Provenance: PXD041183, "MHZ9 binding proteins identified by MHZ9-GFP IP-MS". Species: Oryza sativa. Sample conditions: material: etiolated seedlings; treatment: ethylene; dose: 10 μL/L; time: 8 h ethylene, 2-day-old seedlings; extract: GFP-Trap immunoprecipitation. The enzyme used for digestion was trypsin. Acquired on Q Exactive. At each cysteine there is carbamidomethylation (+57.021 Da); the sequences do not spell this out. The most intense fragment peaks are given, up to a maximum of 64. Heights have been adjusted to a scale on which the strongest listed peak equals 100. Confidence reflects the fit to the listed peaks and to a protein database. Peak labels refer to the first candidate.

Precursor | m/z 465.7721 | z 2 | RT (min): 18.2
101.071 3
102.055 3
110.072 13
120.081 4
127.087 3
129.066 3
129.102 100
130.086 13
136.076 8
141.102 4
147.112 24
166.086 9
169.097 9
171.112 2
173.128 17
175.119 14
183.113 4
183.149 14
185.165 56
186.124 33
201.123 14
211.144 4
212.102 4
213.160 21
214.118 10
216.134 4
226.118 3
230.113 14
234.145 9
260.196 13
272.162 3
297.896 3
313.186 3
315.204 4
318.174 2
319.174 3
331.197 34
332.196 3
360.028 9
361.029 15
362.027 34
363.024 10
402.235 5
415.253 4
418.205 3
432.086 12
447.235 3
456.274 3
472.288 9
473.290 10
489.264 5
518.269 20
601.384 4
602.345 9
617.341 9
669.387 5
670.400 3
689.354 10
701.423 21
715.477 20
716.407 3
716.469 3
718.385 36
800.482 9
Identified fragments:
  175.119 y1 +R
  319.174 y3 +SG
  447.235 y4 +Q
  518.269 y5 +A
  617.341 y6 +V
  718.385 y7 +T
  213.160 b2 +LV
  185.165 a2
  272.162 int. TVA
  101.071 immonium Q
Match: LVTVAQSGR - 99%
Modifications: none
Chemical formula: C39H71N13O13
Calculated monoisotopic mass: 929.5294 Da
Explained intensity: 22%
Bond coverage: 6 of 8
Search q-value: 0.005
Measured neutral mass: 929.530 Da